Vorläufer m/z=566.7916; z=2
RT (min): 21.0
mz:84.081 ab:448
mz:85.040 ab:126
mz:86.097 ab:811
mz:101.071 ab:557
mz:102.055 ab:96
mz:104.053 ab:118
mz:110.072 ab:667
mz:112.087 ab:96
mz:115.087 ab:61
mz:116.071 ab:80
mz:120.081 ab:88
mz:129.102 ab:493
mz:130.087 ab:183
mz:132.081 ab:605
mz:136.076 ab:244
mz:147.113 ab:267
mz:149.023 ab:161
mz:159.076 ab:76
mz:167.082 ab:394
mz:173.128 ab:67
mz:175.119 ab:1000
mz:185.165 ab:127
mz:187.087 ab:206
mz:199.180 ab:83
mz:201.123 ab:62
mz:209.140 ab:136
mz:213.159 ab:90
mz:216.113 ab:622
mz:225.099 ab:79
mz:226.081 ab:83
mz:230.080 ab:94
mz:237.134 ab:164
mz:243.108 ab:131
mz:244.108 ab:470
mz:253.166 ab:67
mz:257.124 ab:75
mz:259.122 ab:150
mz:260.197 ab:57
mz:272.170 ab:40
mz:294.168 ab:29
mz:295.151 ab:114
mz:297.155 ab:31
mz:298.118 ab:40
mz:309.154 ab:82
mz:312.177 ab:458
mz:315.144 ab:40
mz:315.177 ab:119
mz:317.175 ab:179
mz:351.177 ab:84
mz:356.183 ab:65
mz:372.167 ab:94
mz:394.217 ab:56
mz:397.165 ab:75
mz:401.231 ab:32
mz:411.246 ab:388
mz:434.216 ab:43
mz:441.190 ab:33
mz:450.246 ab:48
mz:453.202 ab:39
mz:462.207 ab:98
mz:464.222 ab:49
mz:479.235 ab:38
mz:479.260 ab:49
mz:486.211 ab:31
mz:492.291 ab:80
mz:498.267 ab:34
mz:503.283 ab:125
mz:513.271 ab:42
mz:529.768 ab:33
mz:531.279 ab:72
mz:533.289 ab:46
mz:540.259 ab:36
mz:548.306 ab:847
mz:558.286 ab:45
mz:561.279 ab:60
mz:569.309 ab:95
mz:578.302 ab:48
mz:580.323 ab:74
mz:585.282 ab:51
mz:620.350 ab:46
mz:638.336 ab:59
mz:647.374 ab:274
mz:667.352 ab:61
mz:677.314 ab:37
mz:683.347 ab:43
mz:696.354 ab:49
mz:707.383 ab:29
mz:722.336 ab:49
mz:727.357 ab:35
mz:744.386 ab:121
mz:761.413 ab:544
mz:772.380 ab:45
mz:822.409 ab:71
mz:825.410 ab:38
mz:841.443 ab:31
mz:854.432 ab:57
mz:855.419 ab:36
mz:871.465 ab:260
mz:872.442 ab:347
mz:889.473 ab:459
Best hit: GWQNVHVHR, 99%
Mods: none | Molecular formula: C50H73N19O12 | Calculated mass: 1131.5686 Da | Backbone bonds with an ion: 7 of 8 | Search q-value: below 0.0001 | Precursor neutral mass: 1131.569 Da | Residues whose order the peaks leave open: G1-W2
Peak annotations: 101.071 immonium Q, 110.072 immonium H, 112.087 immonium R-NH3, 175.119 y1+, 209.140 internal-VH-CO, 216.113 a2+, 237.134 internal-VH, 243.108 internal-QN, 244.108 b2+, 294.168 y2-H2O+, 295.151 y2-NH3+, 312.177 y2+, 315.144 internal-WQ, 351.177 internal-NVH, 372.167 b3+, 394.217 y3-NH3+, 411.246 y3+, 450.246 internal-NVHV, 479.235 internal-QNVH, 486.211 b4+, 529.768 y8-NH3++, 531.279 y4-NH3+, 548.306 y4+, 585.282 b5+, 647.374 y5+, 722.336 b6+, 744.386 y6-NH3+, 761.413 y6+, 872.442 y7-NH3+, 889.473 y7+

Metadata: The biological material was derived from Schistosoma mansoni. Conditions of this sample: material: male head; time: adult, 45 days after mouse infection; sex: male. The proteins underwent trypsin digestion.